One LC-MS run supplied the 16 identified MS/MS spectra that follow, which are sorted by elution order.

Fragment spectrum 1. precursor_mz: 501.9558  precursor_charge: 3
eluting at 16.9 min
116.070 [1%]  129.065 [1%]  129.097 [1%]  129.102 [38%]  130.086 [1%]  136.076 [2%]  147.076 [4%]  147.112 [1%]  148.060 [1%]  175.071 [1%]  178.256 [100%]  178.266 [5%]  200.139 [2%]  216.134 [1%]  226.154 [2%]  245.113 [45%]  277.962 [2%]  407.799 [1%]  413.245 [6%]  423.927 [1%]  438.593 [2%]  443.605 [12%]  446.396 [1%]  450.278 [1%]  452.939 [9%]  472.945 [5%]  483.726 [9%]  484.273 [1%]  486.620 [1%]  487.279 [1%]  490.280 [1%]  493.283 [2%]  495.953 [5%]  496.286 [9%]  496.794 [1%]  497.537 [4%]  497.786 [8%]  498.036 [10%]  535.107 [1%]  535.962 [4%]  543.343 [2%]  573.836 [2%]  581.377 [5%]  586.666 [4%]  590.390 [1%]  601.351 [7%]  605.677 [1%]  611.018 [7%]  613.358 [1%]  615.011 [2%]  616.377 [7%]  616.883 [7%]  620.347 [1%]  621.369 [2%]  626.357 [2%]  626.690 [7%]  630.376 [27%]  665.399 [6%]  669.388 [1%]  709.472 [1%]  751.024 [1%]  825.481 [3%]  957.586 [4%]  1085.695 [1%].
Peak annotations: 148.06: y1 +E, 245.11: y2 +P, 825.48: y7, 413.25: y7^2, 601.35: y10^2 +TFK, 665.40: y11^2 +K, 472.95: y12^3 +S, 175.07: b2 +SS, 573.84: b10^2, 630.38: b11^2 +I, 621.37: b11-18^2, 147.08: a2, 495.95: precursor-18^3, 581.38: internal-PKKNI, 496.29: precursor-18^3+i
Leading candidate: SSKTFKPKKNIPE (almost certain)
Elemental formula: C68H114N18O20

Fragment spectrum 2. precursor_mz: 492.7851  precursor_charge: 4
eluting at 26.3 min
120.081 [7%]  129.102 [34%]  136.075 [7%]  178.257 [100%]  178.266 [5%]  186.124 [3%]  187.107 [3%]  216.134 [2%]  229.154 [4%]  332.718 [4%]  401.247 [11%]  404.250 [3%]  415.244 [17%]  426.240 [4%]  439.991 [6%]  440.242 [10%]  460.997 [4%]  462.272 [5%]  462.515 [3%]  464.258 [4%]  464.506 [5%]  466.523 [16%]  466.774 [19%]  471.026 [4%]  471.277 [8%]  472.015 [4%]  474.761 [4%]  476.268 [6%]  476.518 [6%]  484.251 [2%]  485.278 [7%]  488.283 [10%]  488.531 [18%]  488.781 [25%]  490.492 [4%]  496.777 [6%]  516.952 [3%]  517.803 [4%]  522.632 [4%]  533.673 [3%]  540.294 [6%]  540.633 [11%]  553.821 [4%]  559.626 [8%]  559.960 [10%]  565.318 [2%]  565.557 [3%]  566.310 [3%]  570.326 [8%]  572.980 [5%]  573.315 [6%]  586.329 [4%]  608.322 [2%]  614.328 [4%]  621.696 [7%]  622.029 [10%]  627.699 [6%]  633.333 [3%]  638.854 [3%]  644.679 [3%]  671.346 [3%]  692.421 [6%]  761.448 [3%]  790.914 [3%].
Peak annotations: 404.25: y4, 761.45: y7 +TQK, 570.33: y10^2 +YSK, 638.85: y11^2 +H, 426.24: y11^3, 692.42: b5, 415.24: b6^2 +H, 496.78: b7^2 +Y, 540.29: b8^2 +S, 621.70: b15^3, 216.13: y2-18, 488.28: precursor-18^4, 488.53: precursor-17^4, 120.08: imm F, 136.08: imm Y, 488.78: precursor-17^4+i, 622.03: b15^3+i
Leading candidate: KRFLFHYSKTQKLGKS (highly likely)
Elemental formula: C92H146N26O22 | Organism: Homo sapiens

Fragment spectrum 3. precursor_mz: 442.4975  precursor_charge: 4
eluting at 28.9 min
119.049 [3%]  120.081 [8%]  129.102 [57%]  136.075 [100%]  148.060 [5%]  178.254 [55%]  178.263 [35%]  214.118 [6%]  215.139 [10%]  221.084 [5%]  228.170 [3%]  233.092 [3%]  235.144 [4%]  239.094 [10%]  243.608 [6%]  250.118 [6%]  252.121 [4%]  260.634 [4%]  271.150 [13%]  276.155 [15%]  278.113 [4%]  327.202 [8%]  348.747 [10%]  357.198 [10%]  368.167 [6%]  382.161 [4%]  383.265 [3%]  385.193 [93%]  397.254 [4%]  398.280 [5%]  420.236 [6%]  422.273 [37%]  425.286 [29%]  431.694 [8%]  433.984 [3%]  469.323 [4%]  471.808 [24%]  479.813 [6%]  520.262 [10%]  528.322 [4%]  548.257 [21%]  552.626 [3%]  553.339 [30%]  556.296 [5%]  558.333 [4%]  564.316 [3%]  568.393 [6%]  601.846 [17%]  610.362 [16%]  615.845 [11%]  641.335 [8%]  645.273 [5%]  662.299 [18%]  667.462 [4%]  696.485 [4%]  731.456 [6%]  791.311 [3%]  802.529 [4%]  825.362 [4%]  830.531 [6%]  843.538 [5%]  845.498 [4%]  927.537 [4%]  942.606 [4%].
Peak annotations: 148.06: y1 +E, 276.16: y2 +K, 843.54: y7, 422.27: y7^2, 942.61: y8 +V, 471.81: y8^2, 553.34: y9^2 +Y, 610.36: y10^2 +N, 271.15: b2 +RN, 385.19: b3 +N, 548.26: b4 +Y, 662.30: b5 +N, 825.36: b6 +Y, 601.85: y10-17^2, 368.17: b3-17, 645.27: b5-17, 357.20: a3, 520.26: a4, 228.17: internal-KV, 250.12: internal-NY-28, 278.11: internal-NY, 469.32: internal-IRAK, 136.08: imm Y
Leading candidate: RNNYNYVIRAKVKE (almost certain)
Elemental formula: C78H127N25O22 | Organism: Homo sapiens

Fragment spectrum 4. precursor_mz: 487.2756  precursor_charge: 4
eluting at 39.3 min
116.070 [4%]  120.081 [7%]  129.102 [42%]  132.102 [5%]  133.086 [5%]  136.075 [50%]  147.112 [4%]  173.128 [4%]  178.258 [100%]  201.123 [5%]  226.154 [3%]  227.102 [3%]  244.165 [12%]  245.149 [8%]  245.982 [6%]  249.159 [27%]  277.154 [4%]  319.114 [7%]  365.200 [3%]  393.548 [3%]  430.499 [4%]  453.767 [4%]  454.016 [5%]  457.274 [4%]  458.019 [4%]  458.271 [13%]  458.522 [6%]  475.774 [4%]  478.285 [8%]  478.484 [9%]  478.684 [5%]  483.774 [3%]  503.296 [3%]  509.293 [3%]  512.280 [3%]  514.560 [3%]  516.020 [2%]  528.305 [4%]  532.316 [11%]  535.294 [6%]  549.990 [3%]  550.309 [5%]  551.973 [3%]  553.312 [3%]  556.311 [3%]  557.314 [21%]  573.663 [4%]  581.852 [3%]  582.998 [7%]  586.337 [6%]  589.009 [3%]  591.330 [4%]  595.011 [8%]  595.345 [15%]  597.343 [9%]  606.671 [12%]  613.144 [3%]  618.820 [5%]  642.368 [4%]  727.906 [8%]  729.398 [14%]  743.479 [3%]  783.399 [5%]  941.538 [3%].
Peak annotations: 147.11: y1 +K, 244.17: y2 +P, 503.30: y4 +KM, 729.40: y6 +PE, 365.20: y6^2, 550.31: y9^2 +KEL, 727.91: y12^2 +NQL, 528.31: y13^3 +K, 557.31: y14^3 +S, 595.01: y15^3 +L, 277.15: b2 +YL, 129.10: y1-18, 226.15: y2-18, 249.16: a2, 136.08: imm Y, 595.35: y15^3+i
Leading candidate: YLSKNQLKELPEKMPK (almost certain)
Elemental formula: C88H148N22O25S | Organism: Homo sapiens

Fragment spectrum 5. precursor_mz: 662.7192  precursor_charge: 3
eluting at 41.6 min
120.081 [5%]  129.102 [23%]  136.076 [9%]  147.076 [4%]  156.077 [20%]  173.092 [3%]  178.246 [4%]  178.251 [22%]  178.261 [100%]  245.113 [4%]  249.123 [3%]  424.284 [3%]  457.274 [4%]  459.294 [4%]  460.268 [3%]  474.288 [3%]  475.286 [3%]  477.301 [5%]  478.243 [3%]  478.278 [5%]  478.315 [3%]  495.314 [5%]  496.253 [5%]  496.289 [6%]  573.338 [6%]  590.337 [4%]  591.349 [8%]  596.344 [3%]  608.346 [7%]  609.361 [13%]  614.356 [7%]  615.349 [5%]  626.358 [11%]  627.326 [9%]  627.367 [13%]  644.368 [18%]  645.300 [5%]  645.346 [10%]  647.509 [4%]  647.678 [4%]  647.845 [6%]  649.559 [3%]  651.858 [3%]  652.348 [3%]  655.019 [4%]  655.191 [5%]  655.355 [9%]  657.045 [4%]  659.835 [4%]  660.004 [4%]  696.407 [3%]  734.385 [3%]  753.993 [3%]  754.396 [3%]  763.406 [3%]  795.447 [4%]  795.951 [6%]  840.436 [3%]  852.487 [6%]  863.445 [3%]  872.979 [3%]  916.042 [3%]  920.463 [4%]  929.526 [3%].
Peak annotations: 156.08: y1 +H, 696.41: y6, 872.98: y15^2, 929.53: y16^2 +L, 590.34: b5, 474.29: b8^2 +KTK, 795.45: b14^2, 916.04: b16^2 +IK, 626.36: y11-17^2, 657.05: precursor-17^3, 136.08: imm Y, 795.95: b14^2+i
Leading candidate: KLNAYKTKETLLDAIKH (highly likely)
Elemental formula: C90H152N24O26 | Organism: Homo sapiens

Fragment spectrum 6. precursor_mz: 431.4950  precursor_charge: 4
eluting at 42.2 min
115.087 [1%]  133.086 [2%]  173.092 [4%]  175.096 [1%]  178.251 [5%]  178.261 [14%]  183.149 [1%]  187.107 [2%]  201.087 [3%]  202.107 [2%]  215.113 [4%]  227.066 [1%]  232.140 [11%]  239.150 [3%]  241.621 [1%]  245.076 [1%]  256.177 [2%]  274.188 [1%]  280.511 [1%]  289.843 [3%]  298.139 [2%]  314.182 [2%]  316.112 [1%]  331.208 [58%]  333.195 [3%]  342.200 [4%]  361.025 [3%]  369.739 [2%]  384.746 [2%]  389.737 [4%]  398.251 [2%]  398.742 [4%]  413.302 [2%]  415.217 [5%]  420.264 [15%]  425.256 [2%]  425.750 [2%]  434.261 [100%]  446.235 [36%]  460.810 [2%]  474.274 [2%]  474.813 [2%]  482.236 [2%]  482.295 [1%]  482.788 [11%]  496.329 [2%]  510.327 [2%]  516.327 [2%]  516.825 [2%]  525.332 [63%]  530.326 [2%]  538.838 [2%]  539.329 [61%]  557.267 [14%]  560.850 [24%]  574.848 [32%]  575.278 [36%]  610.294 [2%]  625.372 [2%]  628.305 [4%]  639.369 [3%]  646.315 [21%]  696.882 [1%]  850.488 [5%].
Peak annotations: 232.14: y2 +RG, 331.21: y3 +V, 446.24: y4 +D, 575.28: y5 +E, 646.32: y6 +A, 342.20: b5^2, 398.74: b6^2 +L, 434.26: b7^2 +A, 289.84: b7^3, 482.79: b8^2 +P, 539.33: b9^2 +L, 574.85: b10^2 +A, 639.37: b11^2 +E, 696.88: b12^2 +D, 215.11: y2-17, 314.18: y3-17, 557.27: y5-18, 628.31: y6-18, 333.20: b5-18^2, 389.74: b6-18^2, 850.49: b7-17, 425.26: b7-18^2, 425.75: b7-17^2, 474.27: b8-17^2, 530.33: b9-18^2, 173.09: internal-AE-28, 201.09: internal-AE, 227.07: internal-ED-18, 245.08: internal-ED, 256.18: internal-VR, 316.11: internal-AED, 398.25: internal-LRQ
Leading candidate: ELRQRLAPLAEDVRG (almost certain)
Elemental formula: C73H127N25O23 | Organism: Homo sapiens

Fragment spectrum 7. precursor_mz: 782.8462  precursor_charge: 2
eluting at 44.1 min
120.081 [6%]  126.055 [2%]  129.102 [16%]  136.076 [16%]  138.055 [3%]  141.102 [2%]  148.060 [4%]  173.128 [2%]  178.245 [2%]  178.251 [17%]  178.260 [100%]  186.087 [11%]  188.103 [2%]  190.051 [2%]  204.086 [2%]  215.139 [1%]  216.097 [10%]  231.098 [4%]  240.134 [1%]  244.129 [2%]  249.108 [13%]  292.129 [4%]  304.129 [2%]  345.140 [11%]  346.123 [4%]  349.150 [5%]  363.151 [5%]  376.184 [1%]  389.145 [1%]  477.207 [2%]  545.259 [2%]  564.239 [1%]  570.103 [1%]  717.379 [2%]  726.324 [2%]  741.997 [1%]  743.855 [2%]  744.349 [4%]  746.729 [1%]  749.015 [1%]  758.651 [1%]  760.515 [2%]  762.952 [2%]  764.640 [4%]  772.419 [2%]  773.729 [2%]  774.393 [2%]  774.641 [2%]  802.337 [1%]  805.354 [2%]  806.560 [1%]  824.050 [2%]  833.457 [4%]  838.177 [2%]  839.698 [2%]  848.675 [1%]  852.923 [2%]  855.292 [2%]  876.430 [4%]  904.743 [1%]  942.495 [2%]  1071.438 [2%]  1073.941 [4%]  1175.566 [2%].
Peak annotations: 148.06: y1 +E, 249.11: y2 +T, 363.15: y3 +N, 726.32: y6 +YSI, 186.09: b2 +AN, 349.15: b3 +Y, 477.21: b4 +Q, 564.24: b5 +S, 231.10: y2-18, 345.14: y3-18, 346.12: y3-17, 545.26: y5-18, 1071.44: b10-18, 136.08: imm Y
Leading candidate: ANYQSSTSYSINTE (highly likely)
Elemental formula: C65H97N17O28 | Organism: Homo sapiens

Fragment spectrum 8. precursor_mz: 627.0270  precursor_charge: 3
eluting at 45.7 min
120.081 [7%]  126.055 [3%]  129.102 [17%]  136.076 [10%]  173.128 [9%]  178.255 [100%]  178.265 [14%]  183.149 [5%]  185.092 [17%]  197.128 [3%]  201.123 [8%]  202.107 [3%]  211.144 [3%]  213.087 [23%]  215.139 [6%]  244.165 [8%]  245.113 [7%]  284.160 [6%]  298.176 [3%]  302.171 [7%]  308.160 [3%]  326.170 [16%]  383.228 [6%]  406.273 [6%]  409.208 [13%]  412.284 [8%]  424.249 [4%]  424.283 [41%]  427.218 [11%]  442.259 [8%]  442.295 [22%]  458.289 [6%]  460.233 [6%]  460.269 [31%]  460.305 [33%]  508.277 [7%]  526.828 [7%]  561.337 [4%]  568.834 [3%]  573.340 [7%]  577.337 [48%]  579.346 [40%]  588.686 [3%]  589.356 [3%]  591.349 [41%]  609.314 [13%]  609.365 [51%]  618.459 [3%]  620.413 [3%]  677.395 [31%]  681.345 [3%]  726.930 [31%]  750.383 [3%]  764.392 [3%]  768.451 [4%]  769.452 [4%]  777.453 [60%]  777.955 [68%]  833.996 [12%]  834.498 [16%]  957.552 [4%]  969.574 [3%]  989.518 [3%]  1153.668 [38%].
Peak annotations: 244.17: y2 +PK, 957.55: y8, 1153.67: y10 +PV, 577.34: y10^2, 677.40: y12^2 +TV, 726.93: y13^2 +V, 777.45: y14^2 +T, 834.00: y15^2 +I, 588.69: y16^3 +P, 213.09: b2 +DP, 326.17: b3 +I, 427.22: b4 +T, 129.10: y1-18, 768.45: y14-18^2, 308.16: b3-18, 409.21: b4-18, 508.28: b5-18, 185.09: a2, 298.18: a3, 284.16: internal-TVT-18, 302.17: internal-TVT, 777.96: y14^2+i, 834.50: y15^2+i
Leading candidate: DPITVTVPVEVSRKNPK (highly likely)
Elemental formula: C83H143N23O26 | Organism: Homo sapiens

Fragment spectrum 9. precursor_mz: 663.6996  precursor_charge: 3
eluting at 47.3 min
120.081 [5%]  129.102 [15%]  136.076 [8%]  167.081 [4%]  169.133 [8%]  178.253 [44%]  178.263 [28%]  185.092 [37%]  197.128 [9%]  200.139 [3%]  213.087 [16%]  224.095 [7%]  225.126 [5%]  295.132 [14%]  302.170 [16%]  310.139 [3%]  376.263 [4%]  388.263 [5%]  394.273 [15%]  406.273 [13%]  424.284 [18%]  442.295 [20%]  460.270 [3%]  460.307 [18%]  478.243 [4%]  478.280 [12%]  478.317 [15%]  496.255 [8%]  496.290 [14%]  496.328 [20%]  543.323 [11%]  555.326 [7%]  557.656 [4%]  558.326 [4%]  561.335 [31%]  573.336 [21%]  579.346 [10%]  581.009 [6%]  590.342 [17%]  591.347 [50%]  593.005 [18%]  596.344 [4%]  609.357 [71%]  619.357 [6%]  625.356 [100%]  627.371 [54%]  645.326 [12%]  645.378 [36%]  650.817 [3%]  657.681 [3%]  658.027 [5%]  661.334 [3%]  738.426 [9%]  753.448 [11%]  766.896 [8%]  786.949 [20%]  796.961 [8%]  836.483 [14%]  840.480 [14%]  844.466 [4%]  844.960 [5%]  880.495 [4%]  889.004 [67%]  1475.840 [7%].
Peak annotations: 302.17: y3 +PVS, 753.45: y13^2, 796.96: y14^2 +S, 840.48: y15^2 +S, 889.00: y16^2 +P, 593.01: y16^3, 625.36: y17^3 +P, 213.09: b2 +DP, 310.14: b3 +P, 844.47: b15^2, 880.50: y16-17^2, 185.09: a2, 658.03: precursor-17^3, 596.34: internal-PSSPVK, 136.08: imm Y, 844.96: b15^2+i
Leading candidate: DPPSSPVKGYRIVYKPVS (highly likely)
Elemental formula: C92H145N23O26 | Organism: Homo sapiens

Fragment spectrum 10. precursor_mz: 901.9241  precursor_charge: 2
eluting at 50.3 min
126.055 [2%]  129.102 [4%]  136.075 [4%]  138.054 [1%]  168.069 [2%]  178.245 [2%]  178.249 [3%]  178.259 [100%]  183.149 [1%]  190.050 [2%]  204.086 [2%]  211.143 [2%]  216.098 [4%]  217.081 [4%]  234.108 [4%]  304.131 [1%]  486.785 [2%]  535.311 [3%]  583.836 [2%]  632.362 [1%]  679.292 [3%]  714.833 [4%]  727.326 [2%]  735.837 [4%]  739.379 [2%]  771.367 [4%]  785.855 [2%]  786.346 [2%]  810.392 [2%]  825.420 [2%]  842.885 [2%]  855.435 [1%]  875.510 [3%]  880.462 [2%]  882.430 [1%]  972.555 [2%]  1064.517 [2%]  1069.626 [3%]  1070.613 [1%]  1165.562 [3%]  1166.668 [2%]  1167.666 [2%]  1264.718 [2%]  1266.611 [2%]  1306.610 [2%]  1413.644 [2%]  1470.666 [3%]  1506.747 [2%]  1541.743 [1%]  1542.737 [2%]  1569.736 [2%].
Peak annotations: 234.11: y2 +NT, 1306.61: y11, 211.14: b2 +LP, 1064.52: b9, 1165.56: b10 +T, 1266.61: b11 +T, 1413.64: b12 +M[Oxidation], 1470.67: b13 +G, 735.84: b13^2, 1569.74: b14 +V, 216.10: y2-18, 217.08: y2-17, 727.33: b13-17^2, 183.15: a2, 1541.74: a14, 136.08: imm Y
Leading candidate: LPNGDFRYTTTM[Oxidation]GVNT (almost certain)
Elemental formula: C77H119N21O27S | Organism: Homo sapiens

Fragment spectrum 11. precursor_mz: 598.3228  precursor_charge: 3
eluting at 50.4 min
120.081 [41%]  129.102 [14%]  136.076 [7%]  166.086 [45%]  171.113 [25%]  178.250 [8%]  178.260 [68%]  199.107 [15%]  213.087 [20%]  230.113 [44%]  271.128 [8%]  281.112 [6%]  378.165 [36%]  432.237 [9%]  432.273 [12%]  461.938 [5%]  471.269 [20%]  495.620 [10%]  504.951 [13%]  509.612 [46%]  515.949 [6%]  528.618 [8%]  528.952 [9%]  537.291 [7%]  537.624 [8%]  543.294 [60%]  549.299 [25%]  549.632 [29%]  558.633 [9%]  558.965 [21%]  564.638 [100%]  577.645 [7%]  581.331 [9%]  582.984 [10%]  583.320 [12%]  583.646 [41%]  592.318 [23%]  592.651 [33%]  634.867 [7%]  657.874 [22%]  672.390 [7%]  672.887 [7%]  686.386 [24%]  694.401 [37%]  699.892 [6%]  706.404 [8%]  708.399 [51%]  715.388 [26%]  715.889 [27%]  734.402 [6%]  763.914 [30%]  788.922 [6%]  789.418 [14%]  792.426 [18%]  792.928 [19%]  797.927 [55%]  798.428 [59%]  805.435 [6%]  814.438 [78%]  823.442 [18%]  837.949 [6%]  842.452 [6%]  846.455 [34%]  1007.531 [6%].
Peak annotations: 166.09: y1 +F, 281.11: y2 +D, 378.17: y3 +P, 1007.53: y8, 797.93: y14^2, 846.46: y15^2 +P, 564.64: y15^3, 199.11: b2 +TP, 634.87: b12^2, 708.40: b13^2 +F, 814.44: b15^2 +PD, 788.92: y14-18^2, 789.42: y14-17^2, 805.44: b15-18^2, 171.11: a2, 592.32: precursor-18^3, 592.65: precursor-17^3, 432.24: internal-AGRF, 120.08: imm F, 798.43: y14^2+i
Leading candidate: TPGAGRFVPRKTFPDF (highly likely)
Elemental formula: C84H125N23O21 | Organism: Homo sapiens

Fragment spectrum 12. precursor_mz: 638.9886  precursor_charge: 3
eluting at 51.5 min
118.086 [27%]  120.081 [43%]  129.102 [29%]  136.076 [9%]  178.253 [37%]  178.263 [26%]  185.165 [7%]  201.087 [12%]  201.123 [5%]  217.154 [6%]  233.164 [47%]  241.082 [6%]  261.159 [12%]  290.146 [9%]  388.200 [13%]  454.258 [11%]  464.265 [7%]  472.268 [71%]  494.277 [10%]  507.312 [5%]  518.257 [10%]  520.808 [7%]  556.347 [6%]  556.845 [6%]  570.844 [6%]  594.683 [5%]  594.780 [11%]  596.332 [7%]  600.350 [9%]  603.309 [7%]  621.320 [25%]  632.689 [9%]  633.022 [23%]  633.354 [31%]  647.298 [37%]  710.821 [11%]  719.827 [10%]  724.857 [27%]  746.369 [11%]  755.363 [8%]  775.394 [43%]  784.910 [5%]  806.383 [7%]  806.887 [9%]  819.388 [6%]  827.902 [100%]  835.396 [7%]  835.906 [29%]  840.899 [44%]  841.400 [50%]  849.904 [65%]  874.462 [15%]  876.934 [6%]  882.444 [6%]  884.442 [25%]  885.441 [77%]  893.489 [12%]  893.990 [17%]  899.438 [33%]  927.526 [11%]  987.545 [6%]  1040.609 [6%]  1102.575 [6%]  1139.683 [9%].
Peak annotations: 118.09: y1 +V, 217.15: y2 +V, 746.37: y12^2, 827.90: y13^2 +Y, 884.44: y14^2 +L, 261.16: b2 +FL, 724.86: b11^2, 806.38: b12^2 +Y, 849.90: b13^2 +S, 899.44: b14^2 +V, 819.39: y13-17^2, 840.90: b13-18^2, 233.16: a2, 120.08: imm F, 136.08: imm Y, 806.89: b12^2+i, 841.40: b13-18^2+i
Leading candidate: FLYEYARRHPDYSVV (almost certain)
Elemental formula: C90H127N23O24 | Organism: Homo sapiens
Looks chimeric with: KGTQGKIVDLVKELDRD, charge 3, m/z 638.69; its peaks: 290.15: y2, 518.26: y4, 600.35: b6, 647.30: y5, 775.39: y6, 874.46: y7, 927.53: b9, 987.55: y8, 1040.61: b10, 1102.58: y9, 1139.68: b11

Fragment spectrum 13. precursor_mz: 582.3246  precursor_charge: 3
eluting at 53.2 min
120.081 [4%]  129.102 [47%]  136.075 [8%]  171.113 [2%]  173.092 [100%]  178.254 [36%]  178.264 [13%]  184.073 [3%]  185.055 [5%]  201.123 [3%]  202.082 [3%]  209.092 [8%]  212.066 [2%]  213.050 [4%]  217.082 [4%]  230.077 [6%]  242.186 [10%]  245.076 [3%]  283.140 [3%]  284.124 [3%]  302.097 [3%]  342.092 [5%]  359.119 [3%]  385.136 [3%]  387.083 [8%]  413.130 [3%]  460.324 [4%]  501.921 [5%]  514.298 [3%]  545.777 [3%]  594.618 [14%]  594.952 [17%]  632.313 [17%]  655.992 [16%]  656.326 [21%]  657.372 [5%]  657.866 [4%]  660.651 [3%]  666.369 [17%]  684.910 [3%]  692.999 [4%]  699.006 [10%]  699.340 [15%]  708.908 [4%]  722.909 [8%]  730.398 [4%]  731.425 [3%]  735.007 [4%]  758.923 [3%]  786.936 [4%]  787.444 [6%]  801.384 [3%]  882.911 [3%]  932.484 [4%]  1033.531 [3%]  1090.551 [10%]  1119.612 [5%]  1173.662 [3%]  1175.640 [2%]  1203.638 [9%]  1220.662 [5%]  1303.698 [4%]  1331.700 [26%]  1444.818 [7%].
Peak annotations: 173.09: y2 +PG, 242.19: b2 +IK, 1173.66: b10, 666.37: b12^2 +TG, 1444.82: b13 +L, 722.91: b13^2, 786.94: b14^2 +Q, 283.14: y3-18, 284.12: y3-17, 136.08: imm Y, 787.44: b14^2+i
Leading candidate: IKPDVRSYTITGLQPG (highly likely)
Elemental formula: C78H129N21O24 | Organism: Homo sapiens

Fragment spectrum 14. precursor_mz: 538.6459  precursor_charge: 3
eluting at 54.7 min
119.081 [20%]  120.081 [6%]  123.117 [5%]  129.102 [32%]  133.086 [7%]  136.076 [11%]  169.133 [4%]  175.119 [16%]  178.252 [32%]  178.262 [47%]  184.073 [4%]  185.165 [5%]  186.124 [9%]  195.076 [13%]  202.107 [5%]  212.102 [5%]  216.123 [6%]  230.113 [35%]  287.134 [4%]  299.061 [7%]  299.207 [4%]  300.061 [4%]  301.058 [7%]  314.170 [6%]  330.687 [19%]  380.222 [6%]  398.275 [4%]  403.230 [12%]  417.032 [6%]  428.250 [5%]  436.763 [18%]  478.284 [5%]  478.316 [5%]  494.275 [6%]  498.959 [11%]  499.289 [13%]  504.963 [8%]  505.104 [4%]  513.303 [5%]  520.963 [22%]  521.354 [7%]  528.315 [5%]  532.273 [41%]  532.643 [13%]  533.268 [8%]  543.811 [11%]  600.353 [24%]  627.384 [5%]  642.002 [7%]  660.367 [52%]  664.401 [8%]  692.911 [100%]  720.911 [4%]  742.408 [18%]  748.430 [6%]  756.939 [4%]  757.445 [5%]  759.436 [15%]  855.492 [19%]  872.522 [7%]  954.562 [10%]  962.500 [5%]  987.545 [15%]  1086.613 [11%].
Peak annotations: 175.12: y1 +R, 403.23: y3 +LD, 532.27: y4 +E, 660.37: y5 +K, 330.69: y5^2, 759.44: y6 +V, 380.22: y6^2, 872.52: y7 +L, 436.76: y7^2, 987.55: y8 +D, 494.28: y8^2, 1086.61: y9 +V, 543.81: y9^2, 600.35: y10^2 +I, 664.40: y11^2 +K, 692.91: y12^2 +G, 756.94: y13^2 +Q, 504.96: y13^3, 230.11: b2 +TQ, 287.13: b3 +G, 528.32: b5 +KI, 627.38: b6 +V, 742.41: b7 +D, 855.49: b8 +L, 428.25: b8^2, 954.56: b9 +V, 748.43: y13-17^2, 212.10: b2-18, 532.64: precursor-18^3, 186.12: internal-GK, 299.21: internal-GKI, 398.28: internal-GKIV, 757.45: y13^2+i
Leading candidate: TQGKIVDLVKELDR (almost certain)
Elemental formula: C70H124N20O23 | Organism: Homo sapiens

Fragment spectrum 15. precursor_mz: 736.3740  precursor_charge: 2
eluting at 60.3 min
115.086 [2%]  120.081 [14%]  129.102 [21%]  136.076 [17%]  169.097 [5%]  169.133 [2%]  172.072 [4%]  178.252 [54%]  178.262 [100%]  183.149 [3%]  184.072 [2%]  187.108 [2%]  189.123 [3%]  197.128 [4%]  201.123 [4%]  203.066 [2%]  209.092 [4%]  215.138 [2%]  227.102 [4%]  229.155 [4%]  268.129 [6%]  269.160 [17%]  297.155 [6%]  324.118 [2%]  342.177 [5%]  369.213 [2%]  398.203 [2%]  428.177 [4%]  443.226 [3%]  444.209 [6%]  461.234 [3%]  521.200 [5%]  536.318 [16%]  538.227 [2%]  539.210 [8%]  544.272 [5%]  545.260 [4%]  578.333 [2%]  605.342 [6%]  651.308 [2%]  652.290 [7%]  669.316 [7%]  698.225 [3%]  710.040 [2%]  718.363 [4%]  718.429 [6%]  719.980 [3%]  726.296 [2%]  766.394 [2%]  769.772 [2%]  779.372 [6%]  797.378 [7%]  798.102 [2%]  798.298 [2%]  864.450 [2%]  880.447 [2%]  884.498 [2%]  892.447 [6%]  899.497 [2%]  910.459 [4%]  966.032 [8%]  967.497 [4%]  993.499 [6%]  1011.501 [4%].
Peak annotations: 189.12: y2 +GL, 461.23: y5 +TGN, 428.18: b4, 669.32: b6 +QL, 797.38: b7 +Q, 910.46: b8 +L, 1011.50: b9 +T, 342.18: y4-18, 443.23: y5-18, 444.21: y5-17, 544.27: y6-18, 545.26: y6-17, 209.09: b2-17, 324.12: b3-17, 538.23: b5-18, 539.21: b5-17, 651.31: b6-18, 652.29: b6-17, 779.37: b7-18, 892.45: b8-18, 993.50: b9-18
Leading candidate: QPDSQLQLTTGNGL (highly likely)
Elemental formula: C61H102N18O24 | Organism: Homo sapiens

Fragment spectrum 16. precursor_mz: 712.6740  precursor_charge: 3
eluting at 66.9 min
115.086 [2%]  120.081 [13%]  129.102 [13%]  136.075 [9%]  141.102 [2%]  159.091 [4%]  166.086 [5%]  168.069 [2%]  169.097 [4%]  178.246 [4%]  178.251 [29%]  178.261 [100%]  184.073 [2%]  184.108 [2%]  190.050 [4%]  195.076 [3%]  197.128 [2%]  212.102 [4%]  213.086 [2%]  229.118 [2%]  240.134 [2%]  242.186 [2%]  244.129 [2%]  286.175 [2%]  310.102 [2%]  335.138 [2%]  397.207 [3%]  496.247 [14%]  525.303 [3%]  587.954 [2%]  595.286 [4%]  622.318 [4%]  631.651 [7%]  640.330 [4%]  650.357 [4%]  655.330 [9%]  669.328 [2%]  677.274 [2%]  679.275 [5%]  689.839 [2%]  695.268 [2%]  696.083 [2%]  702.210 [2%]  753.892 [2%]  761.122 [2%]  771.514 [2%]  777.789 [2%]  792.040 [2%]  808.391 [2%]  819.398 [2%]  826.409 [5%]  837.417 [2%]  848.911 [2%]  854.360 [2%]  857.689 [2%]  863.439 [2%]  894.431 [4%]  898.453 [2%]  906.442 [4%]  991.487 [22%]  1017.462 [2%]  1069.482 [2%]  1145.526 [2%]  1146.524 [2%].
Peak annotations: 166.09: y1 +F, 595.29: y4 +KDW, 837.42: y6 +EL, 894.43: y7 +G, 991.49: y8 +P, 496.25: y8^2, 212.10: b2 +NP, 1017.46: b10, 1145.53: b11 +Q, 819.40: y6-18, 195.08: b2-17, 310.10: b3-17, 826.41: b16-18^2, 184.11: a2, 397.21: internal-PGEL, 525.30: internal-PGELK, 640.33: internal-PGELKD, 120.08: imm F, 159.09: imm W, 1146.52: b11+i
Leading candidate: NPDGFEKAASQPGELKDWF (highly likely)
Elemental formula: C97H138N24O31 | Organism: Homo sapiens

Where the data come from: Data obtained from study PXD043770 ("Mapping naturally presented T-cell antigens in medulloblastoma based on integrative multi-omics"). The origin of the sample is Homo sapiens. Sample conditions: material: brain tumor tissue; clinical group: medulloblastoma; extract: HLA class II immunoprecipitation (Tü39 and L243). Peptides analyzed as is, no protease digest. Instrument: Orbitrap Fusion Lumos (fragmentation by HCD).